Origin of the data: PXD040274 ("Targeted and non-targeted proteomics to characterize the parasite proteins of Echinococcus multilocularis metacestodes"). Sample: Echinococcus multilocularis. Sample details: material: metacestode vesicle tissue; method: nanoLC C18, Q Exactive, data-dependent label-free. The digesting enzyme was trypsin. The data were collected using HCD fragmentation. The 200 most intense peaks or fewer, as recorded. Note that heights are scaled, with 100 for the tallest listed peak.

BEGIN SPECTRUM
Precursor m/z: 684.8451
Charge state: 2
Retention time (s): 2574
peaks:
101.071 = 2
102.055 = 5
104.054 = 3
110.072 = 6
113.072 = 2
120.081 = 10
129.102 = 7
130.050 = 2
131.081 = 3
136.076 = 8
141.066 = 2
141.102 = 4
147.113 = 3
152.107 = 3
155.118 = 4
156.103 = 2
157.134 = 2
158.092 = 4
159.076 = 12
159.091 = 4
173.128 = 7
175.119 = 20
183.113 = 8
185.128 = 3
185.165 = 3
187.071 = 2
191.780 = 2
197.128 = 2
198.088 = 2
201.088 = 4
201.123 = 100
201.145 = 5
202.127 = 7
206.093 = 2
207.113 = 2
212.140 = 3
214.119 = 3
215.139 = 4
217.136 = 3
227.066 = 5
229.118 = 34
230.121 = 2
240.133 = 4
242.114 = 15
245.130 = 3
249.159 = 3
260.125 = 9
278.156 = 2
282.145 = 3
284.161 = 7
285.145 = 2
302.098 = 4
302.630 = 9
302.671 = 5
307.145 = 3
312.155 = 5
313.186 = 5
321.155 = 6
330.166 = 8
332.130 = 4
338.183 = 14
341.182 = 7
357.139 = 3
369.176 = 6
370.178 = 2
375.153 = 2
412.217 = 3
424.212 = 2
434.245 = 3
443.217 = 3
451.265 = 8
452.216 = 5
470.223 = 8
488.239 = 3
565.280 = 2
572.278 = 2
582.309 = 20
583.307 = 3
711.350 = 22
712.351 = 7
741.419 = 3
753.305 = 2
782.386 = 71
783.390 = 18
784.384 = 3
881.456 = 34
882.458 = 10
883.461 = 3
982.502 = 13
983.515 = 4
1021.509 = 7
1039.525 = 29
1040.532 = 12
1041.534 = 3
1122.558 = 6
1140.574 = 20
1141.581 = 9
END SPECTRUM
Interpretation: DLTGTVAEMLYR
Reliability: 0.99
Molecular formula: C59H97N15O20S; Calculated monoisotopic mass: 1367.6755 Da; Bond coverage: 10 of 11; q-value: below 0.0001; Measured neutral mass: 1367.676 Da; Residues whose order the peaks leave open: D1-L2
Assigned peaks:
- imm E, 102.06
- imm M, 104.05
- int(TG-CO), 131.08
- imm Y, 136.08
- int(TG-H2O), 141.07
- y1-NH3+, 158.09
- int(TG), 159.08
- y1+, 175.12
- int(LT-H2O), 197.13
- int(AE), 201.09
- a2+, 201.12
- a2+ isotope, 202.13
- int(LT), 215.14
- int(ML-CO), 217.14
- b2+, 229.12
- b2+ isotope, 230.12
- int(TGT-H2O), 242.11
- int(ML), 245.13
- int(TGT), 260.13
- b3-H2O+, 312.16
- y2-NH3+, 321.16
- b3+, 330.17
- int(AEM), 332.13
- y2+, 338.18
- b4-H2O+, 369.18
- b4-H2O+ isotope, 370.18
- y3+, 451.27
- b5-H2O+, 470.22
- b5+, 488.24
- y4-NH3+, 565.28
- y4+, 582.31
- y5+, 711.35
- y5+ isotope, 712.35
- y6+, 782.39
- y6+ isotope, 783.39
- y7+, 881.46
- y7+ isotope, 882.46
- y7+ 2nd isotope, 883.46
- y8+, 982.50
- y9-H2O+, 1021.51
- y9+, 1039.53
- y9+ isotope, 1040.53
- y9+ 2nd isotope, 1041.53
- y10-H2O+, 1122.56
- y10+, 1140.57
- y10+ isotope, 1141.58